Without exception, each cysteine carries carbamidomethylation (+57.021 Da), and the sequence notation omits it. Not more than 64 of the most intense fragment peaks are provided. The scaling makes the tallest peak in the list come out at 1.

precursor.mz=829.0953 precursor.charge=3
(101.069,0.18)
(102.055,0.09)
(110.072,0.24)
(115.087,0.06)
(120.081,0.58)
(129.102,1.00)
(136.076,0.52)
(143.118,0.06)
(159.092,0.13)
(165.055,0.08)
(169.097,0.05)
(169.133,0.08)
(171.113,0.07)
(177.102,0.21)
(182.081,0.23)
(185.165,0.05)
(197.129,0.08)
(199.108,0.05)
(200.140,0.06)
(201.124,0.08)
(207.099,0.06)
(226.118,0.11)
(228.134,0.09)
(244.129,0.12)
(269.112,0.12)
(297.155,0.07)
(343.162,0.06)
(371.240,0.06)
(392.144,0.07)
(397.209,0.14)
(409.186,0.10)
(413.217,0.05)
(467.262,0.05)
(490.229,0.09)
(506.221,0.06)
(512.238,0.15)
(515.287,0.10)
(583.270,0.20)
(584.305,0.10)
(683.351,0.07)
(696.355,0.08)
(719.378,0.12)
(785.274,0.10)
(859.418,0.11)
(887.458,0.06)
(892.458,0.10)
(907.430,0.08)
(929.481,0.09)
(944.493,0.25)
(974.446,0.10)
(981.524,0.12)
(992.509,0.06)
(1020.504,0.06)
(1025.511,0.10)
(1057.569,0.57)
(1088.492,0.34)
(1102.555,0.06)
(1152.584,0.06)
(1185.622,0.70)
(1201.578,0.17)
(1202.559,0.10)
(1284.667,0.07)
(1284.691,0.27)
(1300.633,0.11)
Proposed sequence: GFGDLKTPAGLQVLNDYLADKSY, confident
Calculated mass: 2484.2537 Da
Mass error: +4.2 ppm
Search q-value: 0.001
Measured neutral mass: 2484.264 Da
Peak annotations: 182.08 (y(1)), 269.11 (y(2)), 397.21 (y(3)), 199.11 (y(3)++), 512.24 (y(4)), 583.27 (y(5)), 696.36 (y(6)), 859.42 (y(7)), 974.45 (y(8)), 1088.49 (y(9)), 1201.58 (y(10)), 1300.63 (y(11)), 490.23 (b(5)), 719.38 (b(7)), 887.46 (b(9)), 944.49 (b(10)), 1057.57 (b(11)), 1185.62 (b(12)), 1284.69 (b(13)), 1152.58 (b(22)++), 584.31 (b(12)-H2O++), 177.10 (a(2)), 143.12 (int. GL-CO), 169.10 (int. PA), 171.11 (int. GL), 200.14 (int. QV-CO), 226.12 (int. PAG), 228.13 (int. QV), 244.13 (int. DK), 343.16 (int. LND), 467.26 (int. PAGLQ), 506.22 (int. LNDY), 120.08 (immonium F), 136.08 (immonium Y)

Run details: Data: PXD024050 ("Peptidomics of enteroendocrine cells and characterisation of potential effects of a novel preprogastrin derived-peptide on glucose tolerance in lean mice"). The sample is from Mus musculus. The peptides were not produced by a protease digestion step. The instrument used was Q Exactive.